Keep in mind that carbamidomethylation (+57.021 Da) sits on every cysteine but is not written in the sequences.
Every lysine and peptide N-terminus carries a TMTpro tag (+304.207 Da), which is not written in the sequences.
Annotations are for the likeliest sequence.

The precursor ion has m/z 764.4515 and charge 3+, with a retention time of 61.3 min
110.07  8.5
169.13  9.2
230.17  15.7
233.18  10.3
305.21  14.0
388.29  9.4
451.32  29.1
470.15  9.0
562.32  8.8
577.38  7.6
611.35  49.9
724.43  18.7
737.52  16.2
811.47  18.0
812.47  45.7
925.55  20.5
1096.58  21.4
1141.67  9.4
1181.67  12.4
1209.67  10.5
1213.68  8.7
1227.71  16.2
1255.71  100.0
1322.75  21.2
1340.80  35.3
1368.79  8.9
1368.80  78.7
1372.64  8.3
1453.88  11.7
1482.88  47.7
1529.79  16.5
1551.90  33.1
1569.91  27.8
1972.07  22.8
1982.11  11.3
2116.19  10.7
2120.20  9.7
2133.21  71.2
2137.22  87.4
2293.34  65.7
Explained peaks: 451.32 y1 +K, 611.35 y2 +C, 724.43 y3 +I, 811.47 y4 +S, 737.52 b1 +K, 305.21 cleaved tag
Plausible peptides:
- KVCGSNLLSICK (prob. 0.90)
Chemical formula: C81[13C]21H178N20[15N]6O27S2
Monoisotopic mass: 2290.3323 Da
Intensity explained: 14%
Precursor neutral mass: 2290.333 Da
Specificity: one end was not made by the enzyme

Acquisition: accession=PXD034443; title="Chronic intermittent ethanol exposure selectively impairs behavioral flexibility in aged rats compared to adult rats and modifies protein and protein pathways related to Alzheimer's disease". The sample was obtained from Rattus norvegicus. The sample: material: hippocampus; time: young adult (8 weeks old at start); tmt mix: ethanol gavage and water gavage rats; fraction: 23. Digestion protease: trypsin. Spectra from Q Exactive HF.